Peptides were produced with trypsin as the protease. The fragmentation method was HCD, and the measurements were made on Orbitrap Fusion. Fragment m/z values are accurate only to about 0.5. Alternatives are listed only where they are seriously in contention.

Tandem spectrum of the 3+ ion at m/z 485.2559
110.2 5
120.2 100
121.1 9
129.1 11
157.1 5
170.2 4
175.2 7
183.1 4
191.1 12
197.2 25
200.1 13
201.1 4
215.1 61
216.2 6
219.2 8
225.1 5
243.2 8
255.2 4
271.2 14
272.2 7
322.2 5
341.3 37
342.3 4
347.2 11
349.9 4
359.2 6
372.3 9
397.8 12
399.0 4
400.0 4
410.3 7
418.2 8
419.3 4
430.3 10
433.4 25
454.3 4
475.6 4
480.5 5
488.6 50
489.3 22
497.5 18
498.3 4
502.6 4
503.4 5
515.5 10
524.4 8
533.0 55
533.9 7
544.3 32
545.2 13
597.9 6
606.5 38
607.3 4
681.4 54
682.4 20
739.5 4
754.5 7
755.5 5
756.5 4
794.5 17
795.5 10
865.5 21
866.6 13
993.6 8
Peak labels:
120.2: imm F
215.1: a2
533.0: y10++
681.4: y6
606.5: y11++
341.3: y6++
544.3: y5
433.4: y8++
865.5: y8
682.4: y6 isotope
497.5: y9++
794.5: y7
545.2: y5 isotope
866.6: y8 isotope
397.8: y7++
430.3: y4
795.5: y7 isotope
372.3: b3-H2O
243.2: b2
993.6: y9
175.2: y1
359.2: y3
225.1: b2-H2O
110.2: imm H
255.2: y2-NH3
Likeliest peptide: EIFAQAIHNASPR (0.99)
Modifications: none
Molecular formula: C64H100N20O19
Bond coverage: 10 of 12